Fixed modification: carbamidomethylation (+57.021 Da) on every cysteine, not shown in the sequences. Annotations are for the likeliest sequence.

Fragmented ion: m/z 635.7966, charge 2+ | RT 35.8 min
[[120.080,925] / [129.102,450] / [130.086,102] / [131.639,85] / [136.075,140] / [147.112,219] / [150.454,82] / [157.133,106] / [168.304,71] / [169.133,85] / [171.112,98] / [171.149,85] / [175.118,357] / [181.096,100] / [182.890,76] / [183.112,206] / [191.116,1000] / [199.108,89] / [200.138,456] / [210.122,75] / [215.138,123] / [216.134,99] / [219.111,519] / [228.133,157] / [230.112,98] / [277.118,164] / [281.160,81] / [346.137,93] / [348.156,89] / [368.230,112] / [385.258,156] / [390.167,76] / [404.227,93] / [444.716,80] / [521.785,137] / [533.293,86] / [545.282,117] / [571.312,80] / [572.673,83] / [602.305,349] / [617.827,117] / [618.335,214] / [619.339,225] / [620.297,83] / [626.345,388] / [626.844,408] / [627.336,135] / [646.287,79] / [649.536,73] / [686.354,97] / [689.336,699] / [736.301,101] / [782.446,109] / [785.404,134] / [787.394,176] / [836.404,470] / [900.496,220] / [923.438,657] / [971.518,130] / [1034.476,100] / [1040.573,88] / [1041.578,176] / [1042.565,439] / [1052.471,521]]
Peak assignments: 175.118: y1 +R, 385.258: y3 +PI, 545.282: y4 +C, 602.305: y5 +G, 689.336: y6 +S, 836.404: y7 +F, 923.438: y8 +S, 1052.471: y9 +E, 219.111: b2 +AF, 348.156: b3 +E, 368.230: y3-NH3, 1034.476: y9-H2O, 191.116: a2, 277.118: FE internal, 120.080: immonium F
Proposed peptide: AFESFSGCPIR
Confidence in the match: 99%
Chemical formula: C56H83N15O17S; Precursor error: -2.0 ppm; Explained intensity: 46%; Cleavages seen: 8 of 10; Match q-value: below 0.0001; From protein: BTAF (TBP-associated factor) homolog (btf-1, G5EF07); Measured neutral mass: 1269.579 Da; Order taken from the database: A1-F2, P9-I10

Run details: The origin of the sample is Caenorhabditis elegans. Conditions of this sample: material: embryos; treatment: heat stress (26 °C); extract: GFP-Trap immunoprecipitation. The protease here was trypsin. The measurements used Orbitrap Exploris 480 as the mass spectrometer and HCD for fragmentation.